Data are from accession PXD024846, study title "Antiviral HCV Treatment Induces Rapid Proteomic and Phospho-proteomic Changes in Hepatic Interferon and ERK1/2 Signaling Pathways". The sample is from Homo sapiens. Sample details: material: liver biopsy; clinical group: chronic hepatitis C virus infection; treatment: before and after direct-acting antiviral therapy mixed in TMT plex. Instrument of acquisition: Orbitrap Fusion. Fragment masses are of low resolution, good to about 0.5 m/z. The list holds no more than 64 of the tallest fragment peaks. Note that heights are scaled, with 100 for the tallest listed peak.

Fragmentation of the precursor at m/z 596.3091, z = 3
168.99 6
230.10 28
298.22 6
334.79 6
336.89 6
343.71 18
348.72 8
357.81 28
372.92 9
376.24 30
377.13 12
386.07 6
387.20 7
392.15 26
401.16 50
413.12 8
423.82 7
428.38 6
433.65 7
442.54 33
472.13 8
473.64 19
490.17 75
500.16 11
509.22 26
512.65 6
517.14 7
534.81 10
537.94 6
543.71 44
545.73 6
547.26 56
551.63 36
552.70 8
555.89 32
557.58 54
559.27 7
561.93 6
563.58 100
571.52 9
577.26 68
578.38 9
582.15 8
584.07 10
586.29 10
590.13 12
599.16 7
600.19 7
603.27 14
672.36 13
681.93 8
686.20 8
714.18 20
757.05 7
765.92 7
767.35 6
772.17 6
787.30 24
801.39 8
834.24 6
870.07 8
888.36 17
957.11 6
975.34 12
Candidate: (+229.16)-FLSHSTDS(+79.97)LNK(+229.16)
ID confidence: very likely
Modifications: a TMT 6/10/11-plex tag on the N-terminus, phosphorylation on S8 and a TMT 6/10/11-plex tag on K11 | Precursor error: -0.7 ppm | Backbone bonds with an ion: 6 of 10 | Source protein: A-kinase anchor protein 13 (AKAP13, Q12802) | Residues: 1925-1935 | Order taken from the database: F1-S3, T6-D7, L9-N10
Matched peaks: {"357.81": "b_4^2", "376.24": "y_1", "392.15": "b_5-18^2", "401.16": "b_5^2", "490.17": "y_2 or b_2", "500.16": "b_7-18^2", "509.22": "b_7^2", "543.71": "b_8-98^2", "559.27": "b_3-18", "563.58": "precursor-98^3", "577.26": "b_3", "578.38": "b_3 M+1", "586.29": "y_3-17", "603.27": "y_3", "672.36": "y_4-98", "714.18": "b_4", "787.30": "y_5-98", "801.39": "b_5", "888.36": "y_6-98", "975.34": "y_7-98"}